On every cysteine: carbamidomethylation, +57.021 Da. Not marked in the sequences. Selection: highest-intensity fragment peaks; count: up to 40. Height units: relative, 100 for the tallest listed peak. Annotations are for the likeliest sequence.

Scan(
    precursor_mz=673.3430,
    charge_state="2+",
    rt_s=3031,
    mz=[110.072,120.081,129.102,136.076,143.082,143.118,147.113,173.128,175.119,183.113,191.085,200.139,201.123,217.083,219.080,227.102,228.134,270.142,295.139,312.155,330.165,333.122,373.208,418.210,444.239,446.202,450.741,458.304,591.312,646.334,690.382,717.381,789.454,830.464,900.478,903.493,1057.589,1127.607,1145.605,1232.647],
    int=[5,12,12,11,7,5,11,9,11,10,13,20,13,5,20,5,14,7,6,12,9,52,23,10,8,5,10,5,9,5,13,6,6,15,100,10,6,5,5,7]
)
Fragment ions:
175.119  y1
458.304  y4
900.478  y8
450.741  y8^2
1127.607  y10
219.080  b2
333.122  b3
446.202  b4
191.085  a2
418.210  a4
200.139  NI-CO internal
217.083  TD internal
227.102  PE internal
228.134  NI internal
312.155  TDL-H2O internal
330.165  TDL internal
Top hit: SMNIPETDLLGR
Assignment confidence: probable, 90%
Also possible: none
Mods: none; Chemical formula: C56H96N16O20S; Share of listed intensity explained: 57%; Backbone bonds with an ion: 5 of 11; Protein match: Cyclin-dependent kinase 10 (PSYICH_LOCUS10257, A0A9P0D3G2); Location: 40-51

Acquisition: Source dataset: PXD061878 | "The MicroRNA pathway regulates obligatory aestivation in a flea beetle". Origin (species): Psylliodes chrysocephalus. Conditions of this sample: material: whole body, adult females (pool of 4). The proteins had been digested by trypsin. These are HCD spectra acquired on Q Exactive.